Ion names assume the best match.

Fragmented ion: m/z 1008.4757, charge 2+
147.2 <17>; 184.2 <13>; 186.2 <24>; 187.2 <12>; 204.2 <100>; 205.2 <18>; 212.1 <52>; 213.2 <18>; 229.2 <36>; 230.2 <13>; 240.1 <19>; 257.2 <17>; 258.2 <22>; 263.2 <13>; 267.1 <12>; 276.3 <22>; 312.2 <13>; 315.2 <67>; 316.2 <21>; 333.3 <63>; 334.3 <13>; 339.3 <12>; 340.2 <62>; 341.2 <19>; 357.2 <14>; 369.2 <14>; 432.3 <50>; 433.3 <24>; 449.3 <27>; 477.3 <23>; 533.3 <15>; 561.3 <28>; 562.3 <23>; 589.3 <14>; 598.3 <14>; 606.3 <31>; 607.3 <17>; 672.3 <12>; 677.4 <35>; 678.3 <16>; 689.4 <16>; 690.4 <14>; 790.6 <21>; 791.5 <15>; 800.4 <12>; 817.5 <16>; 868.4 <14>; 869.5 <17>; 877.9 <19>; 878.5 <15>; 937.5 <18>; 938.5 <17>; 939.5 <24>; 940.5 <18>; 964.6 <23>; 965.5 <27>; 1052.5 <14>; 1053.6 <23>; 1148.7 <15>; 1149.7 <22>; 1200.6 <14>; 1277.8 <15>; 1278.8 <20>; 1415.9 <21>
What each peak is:
147.2	y1
204.2	y2
333.3	y3
432.3	y4
561.3	y5
689.4	y6
817.5	y7
964.6	y8
1148.7	y10
1277.8	y11
263.2	b2
868.4	b7
939.5	b8
1052.5	b9
186.2	y2-H2O
315.2	y3-H2O
800.4	y7-NH3
940.5	b8 M+1
Interpretation: FDPNQHEALFQQEVEGK (firm, 99%)
Modified residues: none
Formula: C89H130N24O30
Calculated monoisotopic mass: 2014.9385 Da
Precursor error: -0.8 ppm
Bonds covered: 12 of 16
Source protein: GrpE protein homolog (LOC551769, A0A7M7GSS6)
Stretches of unproven order: F1-D2, P3-H6

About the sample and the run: Species sampled: Apis mellifera. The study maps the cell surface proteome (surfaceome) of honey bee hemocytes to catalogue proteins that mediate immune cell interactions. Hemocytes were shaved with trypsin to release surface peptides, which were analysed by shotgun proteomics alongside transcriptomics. Sample details: material: hemocytes; extract: cell-surface tryptic shaving peptides. The proteins were cleaved with trypsin. Instrument and fragmentation method: Orbitrap Exploris 240, HCD. The fragment scans are low resolution (about ±0.5 m/z).